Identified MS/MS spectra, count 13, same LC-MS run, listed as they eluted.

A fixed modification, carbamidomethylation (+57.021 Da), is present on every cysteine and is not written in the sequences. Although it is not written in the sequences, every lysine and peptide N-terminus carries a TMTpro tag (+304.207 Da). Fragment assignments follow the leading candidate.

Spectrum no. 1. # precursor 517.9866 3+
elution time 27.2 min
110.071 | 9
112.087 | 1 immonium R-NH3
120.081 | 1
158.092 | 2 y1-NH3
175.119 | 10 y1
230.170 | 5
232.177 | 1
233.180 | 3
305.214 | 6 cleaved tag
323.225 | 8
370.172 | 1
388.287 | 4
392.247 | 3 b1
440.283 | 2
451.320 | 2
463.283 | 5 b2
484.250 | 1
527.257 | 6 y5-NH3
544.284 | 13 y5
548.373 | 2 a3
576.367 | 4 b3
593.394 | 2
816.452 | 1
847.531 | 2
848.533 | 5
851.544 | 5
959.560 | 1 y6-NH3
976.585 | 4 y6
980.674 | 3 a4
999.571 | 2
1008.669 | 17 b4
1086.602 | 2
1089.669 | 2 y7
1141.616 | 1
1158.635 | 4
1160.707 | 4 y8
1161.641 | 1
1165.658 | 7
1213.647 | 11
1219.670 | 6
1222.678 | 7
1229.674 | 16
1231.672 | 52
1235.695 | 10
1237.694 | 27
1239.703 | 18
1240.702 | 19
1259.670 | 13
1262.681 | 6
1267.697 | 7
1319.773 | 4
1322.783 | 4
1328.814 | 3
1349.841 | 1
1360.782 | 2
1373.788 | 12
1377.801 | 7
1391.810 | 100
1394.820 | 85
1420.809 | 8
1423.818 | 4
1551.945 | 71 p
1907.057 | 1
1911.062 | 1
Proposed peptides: {"SAIKPSGQR": "fairly high"}
Modifications: only the fixed ones | Calculated mass: 1550.9390 Da | Mass error: -0.6 ppm | Organism: Rattus norvegicus

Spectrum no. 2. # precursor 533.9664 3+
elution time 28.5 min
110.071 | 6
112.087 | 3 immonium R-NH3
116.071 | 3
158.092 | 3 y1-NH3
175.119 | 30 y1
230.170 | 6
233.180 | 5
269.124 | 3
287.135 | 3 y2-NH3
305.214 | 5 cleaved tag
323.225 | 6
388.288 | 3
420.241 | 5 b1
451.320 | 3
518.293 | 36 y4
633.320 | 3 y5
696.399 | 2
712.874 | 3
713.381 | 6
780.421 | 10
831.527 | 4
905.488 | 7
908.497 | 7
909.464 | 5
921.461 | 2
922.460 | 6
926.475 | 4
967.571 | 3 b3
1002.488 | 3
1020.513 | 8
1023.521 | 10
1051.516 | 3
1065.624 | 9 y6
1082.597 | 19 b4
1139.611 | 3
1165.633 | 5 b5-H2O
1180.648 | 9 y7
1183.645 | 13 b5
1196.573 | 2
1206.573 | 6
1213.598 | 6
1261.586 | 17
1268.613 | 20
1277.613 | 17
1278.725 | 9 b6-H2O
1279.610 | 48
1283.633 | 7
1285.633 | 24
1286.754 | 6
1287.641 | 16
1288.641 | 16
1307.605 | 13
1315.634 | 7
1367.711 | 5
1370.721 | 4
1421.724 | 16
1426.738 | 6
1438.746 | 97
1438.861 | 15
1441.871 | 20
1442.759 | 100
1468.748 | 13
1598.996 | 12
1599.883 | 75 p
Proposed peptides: {"DDKDTIER": "high"}
Modifications: only the fixed ones | Calculated mass: 1598.8761 Da | Mass error: +0.8 ppm | Organism: Rattus norvegicus

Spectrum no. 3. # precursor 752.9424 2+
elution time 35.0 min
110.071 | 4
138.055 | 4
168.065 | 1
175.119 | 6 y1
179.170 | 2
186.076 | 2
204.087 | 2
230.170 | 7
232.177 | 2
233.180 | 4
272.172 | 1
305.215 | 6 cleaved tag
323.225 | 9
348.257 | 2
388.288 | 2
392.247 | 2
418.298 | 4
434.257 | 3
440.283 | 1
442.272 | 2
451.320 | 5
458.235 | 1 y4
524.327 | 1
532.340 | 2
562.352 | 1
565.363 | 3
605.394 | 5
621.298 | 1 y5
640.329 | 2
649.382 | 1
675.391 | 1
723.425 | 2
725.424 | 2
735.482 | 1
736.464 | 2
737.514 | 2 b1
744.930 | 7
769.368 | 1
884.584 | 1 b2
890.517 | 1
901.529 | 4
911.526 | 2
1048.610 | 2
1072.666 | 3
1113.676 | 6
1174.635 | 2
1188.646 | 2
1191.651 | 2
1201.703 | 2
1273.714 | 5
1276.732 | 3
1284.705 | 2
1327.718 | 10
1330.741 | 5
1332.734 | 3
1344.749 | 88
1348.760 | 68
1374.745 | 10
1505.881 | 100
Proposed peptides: {"KFYGPER": "fairly high"}
Modifications: only the fixed ones | Calculated mass: 1503.8695 Da | Mass error: +0.5 ppm

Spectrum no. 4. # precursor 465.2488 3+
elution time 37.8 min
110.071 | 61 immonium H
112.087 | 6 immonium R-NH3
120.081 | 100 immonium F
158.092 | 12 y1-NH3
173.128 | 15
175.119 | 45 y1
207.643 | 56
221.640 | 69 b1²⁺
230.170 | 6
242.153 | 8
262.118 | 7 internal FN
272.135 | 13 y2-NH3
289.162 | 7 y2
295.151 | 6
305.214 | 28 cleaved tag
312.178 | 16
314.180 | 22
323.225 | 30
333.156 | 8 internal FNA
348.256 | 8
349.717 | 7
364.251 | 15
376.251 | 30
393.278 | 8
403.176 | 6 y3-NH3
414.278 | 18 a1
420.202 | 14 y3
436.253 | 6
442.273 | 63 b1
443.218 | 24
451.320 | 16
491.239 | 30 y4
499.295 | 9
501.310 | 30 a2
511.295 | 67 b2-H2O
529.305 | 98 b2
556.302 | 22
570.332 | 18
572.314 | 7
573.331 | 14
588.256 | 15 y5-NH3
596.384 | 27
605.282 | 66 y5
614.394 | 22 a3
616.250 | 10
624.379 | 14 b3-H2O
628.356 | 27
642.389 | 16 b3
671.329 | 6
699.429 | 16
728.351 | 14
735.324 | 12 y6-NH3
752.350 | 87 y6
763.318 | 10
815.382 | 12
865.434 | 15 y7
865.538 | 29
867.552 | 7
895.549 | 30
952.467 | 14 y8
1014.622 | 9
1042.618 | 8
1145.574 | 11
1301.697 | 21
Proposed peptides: {"HSLFNAMNR": "high"}
Modifications: only the fixed ones | Calculated mass: 1392.7257 Da | Mass error: -0.8 ppm | Organism: Rattus norvegicus

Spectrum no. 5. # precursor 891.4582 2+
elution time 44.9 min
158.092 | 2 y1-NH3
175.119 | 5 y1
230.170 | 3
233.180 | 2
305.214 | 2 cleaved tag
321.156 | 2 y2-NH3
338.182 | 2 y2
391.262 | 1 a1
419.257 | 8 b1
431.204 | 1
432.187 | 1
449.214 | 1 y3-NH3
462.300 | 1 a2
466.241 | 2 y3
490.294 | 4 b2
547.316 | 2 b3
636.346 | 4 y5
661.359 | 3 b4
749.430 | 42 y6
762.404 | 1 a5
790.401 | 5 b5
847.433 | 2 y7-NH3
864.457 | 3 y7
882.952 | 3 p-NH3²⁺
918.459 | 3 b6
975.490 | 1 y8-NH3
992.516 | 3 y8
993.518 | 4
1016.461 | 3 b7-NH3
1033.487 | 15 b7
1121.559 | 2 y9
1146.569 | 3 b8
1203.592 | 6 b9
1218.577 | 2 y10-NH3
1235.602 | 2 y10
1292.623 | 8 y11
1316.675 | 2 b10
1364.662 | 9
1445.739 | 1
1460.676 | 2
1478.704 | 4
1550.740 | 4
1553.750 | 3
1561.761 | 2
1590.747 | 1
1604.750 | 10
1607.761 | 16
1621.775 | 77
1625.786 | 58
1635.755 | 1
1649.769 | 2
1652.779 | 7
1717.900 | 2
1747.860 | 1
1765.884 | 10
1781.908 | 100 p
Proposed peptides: {"NAGNEQDLGIQYR": "high"}
Modifications: only the fixed ones | Calculated mass: 1780.9029 Da | Mass error: -0.6 ppm | Organism: Rattus norvegicus

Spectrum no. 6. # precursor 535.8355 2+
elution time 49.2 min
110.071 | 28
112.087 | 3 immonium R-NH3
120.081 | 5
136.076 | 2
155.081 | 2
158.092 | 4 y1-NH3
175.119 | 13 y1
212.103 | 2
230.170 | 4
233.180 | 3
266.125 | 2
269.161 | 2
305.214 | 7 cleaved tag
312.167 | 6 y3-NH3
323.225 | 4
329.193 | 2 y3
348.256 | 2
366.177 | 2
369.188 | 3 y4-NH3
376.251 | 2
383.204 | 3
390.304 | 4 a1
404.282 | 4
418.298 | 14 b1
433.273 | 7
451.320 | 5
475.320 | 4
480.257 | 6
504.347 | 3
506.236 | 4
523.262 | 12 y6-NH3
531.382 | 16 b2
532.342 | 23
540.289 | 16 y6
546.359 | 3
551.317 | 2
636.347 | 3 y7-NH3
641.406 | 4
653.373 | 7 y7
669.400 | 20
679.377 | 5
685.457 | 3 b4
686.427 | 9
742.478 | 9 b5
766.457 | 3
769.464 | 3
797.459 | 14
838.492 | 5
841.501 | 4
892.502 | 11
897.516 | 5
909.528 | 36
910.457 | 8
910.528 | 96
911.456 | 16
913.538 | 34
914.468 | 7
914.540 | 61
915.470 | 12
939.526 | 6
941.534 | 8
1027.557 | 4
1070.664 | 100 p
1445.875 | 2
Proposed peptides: {"LLPGGPGR": "high"}
Modifications: only the fixed ones | Calculated mass: 1069.6569 Da | Mass error: -0.4 ppm | Organism: Rattus norvegicus

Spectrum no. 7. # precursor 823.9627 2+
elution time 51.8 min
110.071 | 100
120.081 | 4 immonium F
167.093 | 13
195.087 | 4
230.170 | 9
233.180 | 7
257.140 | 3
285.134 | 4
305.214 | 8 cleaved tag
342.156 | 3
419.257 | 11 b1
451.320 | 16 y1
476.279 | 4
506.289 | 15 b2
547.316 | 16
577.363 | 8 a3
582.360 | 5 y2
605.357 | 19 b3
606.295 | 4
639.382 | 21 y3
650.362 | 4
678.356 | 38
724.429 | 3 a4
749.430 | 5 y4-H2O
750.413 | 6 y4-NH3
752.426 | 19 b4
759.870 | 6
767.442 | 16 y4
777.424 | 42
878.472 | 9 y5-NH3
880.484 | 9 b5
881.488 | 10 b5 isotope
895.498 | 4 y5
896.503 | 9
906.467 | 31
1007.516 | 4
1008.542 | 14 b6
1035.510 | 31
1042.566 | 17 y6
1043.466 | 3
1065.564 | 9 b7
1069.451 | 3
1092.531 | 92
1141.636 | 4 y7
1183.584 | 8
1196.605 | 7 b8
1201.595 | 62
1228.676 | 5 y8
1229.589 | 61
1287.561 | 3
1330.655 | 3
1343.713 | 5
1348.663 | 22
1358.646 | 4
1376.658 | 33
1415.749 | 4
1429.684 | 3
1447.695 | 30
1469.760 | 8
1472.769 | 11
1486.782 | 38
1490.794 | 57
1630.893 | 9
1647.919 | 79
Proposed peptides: {"NSVFQQGMK": "high"}
Modifications: only the fixed ones | Calculated mass: 1645.9107 Da | Mass error: +0.1 ppm

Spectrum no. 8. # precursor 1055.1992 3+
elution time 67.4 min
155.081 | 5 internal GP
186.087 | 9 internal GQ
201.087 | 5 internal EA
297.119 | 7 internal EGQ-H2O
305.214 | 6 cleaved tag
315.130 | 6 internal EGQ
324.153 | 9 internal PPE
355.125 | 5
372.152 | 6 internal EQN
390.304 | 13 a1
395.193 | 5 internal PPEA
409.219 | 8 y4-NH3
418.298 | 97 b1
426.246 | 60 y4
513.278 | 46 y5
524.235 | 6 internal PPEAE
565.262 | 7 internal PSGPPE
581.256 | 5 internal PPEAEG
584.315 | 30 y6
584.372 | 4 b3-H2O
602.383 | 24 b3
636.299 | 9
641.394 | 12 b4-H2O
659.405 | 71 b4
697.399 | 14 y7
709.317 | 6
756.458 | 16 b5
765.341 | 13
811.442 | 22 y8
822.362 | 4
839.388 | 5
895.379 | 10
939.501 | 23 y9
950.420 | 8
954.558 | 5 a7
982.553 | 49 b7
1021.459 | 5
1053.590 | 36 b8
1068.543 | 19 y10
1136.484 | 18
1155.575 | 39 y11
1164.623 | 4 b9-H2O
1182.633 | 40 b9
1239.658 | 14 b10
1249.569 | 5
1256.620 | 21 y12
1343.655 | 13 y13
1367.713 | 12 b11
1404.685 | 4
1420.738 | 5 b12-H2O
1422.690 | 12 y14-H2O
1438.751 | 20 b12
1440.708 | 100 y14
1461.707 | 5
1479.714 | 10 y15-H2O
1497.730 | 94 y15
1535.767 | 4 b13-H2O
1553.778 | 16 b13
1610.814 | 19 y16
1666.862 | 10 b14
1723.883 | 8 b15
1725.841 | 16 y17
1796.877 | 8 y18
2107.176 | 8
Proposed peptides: {"LPSGPPEAEGQADLGPSTSEQNLASPGPR": "high"}
Modifications: only the fixed ones | Calculated mass: 3162.5754 Da | Mass error: +0.1 ppm | Organism: Rattus norvegicus

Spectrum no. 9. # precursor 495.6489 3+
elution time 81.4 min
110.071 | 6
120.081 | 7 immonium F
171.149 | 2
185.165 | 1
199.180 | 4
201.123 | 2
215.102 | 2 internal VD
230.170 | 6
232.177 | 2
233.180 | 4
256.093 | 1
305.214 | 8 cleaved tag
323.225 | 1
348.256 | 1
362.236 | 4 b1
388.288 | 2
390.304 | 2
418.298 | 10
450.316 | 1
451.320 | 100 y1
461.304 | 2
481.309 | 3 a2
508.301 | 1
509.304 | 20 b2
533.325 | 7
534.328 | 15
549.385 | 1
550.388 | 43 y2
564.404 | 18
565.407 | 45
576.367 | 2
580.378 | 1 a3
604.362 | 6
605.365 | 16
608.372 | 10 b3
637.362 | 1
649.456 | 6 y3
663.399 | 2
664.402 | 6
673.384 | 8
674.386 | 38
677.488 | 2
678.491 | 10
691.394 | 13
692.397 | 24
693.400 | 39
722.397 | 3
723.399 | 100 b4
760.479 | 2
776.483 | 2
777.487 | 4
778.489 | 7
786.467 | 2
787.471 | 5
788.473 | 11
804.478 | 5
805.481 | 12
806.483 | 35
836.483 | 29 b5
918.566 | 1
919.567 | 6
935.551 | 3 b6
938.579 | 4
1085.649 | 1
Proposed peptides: {"GFVDLVVK": "high"}
Modifications: only the fixed ones | Calculated mass: 1483.9259 Da | Mass error: -0.7 ppm | Organism: Rattus norvegicus
Likely interfering peptide: LDASLIIK/3 at m/z 494.32, with b2 at 533.325, y2 at 564.404, b3 at 604.362, y3 at 677.488, b4 at 691.394, b5 at 804.478

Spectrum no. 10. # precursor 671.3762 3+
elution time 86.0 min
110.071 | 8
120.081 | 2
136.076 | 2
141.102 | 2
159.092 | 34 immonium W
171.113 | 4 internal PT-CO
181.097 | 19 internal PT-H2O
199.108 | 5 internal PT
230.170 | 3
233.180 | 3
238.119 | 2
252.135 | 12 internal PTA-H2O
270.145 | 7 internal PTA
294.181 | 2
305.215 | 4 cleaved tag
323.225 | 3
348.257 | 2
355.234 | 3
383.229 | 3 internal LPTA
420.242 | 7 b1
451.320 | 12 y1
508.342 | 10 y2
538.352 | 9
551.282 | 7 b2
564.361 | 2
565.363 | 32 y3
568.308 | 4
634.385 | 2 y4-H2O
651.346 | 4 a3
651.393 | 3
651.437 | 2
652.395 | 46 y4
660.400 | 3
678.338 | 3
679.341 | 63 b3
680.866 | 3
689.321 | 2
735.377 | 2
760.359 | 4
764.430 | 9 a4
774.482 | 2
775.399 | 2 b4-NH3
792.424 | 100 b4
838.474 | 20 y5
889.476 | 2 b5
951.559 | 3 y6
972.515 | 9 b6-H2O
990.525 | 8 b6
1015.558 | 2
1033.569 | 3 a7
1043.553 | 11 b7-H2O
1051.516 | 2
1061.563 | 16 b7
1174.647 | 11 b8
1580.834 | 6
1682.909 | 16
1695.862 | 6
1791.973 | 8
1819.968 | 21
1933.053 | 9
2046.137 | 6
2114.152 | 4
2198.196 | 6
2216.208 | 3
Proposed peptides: {"DMQLPTALWSGGK": "high"}
Modifications: only the fixed ones | Calculated mass: 2011.1058 Da | Mass error: +0.5 ppm | Organism: Rattus norvegicus

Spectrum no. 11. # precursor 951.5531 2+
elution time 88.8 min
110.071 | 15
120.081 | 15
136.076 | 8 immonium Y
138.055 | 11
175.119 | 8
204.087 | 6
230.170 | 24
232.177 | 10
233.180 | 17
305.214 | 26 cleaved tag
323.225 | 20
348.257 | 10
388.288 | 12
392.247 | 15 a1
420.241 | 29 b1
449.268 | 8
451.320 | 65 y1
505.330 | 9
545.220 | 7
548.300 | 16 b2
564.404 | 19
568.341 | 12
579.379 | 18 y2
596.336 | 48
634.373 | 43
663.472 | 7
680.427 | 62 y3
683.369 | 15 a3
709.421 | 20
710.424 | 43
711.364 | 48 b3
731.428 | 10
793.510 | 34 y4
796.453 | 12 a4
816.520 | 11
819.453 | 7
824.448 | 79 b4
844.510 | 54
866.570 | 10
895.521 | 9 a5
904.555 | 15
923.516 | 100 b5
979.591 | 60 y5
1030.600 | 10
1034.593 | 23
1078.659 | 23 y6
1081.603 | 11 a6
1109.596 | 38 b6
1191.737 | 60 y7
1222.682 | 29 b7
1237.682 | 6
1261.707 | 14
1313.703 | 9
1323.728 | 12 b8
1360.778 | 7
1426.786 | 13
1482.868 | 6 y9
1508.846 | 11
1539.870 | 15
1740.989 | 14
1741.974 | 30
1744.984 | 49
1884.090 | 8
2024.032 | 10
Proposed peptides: {"DQYLVWLTQK": "high"}
Modifications: only the fixed ones | Calculated mass: 1901.0908 Da | Mass error: +0.5 ppm | Organism: Rattus norvegicus

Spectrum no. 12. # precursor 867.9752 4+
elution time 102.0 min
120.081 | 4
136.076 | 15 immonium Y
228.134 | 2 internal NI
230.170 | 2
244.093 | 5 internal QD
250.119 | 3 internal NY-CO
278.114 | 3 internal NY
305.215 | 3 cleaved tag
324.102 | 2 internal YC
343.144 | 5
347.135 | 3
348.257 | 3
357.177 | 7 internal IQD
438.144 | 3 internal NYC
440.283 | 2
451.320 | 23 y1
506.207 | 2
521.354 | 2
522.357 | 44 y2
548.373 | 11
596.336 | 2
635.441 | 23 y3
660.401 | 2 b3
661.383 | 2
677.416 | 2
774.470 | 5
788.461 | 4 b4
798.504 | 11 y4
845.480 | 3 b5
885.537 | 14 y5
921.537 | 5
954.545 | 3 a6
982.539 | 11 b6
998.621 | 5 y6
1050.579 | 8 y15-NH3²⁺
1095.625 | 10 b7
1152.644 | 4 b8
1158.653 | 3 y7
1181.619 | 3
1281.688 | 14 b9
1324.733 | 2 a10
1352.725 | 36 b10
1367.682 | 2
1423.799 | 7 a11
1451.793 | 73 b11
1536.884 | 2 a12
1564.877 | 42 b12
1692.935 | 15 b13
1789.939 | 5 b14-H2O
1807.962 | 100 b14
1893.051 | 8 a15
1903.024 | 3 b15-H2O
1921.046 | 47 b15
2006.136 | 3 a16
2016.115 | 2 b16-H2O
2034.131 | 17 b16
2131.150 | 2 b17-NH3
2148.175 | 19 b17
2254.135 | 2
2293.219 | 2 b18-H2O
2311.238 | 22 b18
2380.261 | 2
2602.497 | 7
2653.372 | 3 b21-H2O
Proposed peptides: {"QNIQGHLGEAVIQDLINYCLSYIAK": "high"}
Modifications: only the fixed ones | Calculated mass: 3467.8732 Da | Mass error: -0.4 ppm | Organism: Rattus norvegicus

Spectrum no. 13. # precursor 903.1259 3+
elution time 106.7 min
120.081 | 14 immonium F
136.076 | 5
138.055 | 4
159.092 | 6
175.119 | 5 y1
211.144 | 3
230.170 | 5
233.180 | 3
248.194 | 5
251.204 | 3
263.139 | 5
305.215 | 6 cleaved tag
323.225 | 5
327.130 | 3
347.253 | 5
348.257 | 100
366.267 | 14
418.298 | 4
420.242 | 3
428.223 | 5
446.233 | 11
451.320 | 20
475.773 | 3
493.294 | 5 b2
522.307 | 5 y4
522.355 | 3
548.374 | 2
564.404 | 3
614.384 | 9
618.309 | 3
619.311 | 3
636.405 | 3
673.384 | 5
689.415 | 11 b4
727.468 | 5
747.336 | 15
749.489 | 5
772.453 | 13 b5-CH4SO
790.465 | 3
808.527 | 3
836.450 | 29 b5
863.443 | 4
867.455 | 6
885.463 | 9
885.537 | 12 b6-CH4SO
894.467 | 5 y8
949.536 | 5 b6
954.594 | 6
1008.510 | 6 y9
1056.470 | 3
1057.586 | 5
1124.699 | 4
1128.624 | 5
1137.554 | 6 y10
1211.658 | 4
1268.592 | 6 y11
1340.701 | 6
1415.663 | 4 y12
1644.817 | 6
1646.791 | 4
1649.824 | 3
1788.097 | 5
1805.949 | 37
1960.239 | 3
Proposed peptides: {"STPVM[Oxidation]IITEFMENGSLDSFLR": "high"}
Modifications: oxidation on M5 | Calculated mass: 2706.3569 Da | Mass error: -0.4 ppm

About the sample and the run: The specimen is from Rattus norvegicus. Experimental condition: material: hippocampus; time: aged (70 weeks old at start); tmt mix: ethanol gavage and water gavage rats; fraction: 14. Digestion of the proteins employed trypsin. Instrument = Q Exactive HF.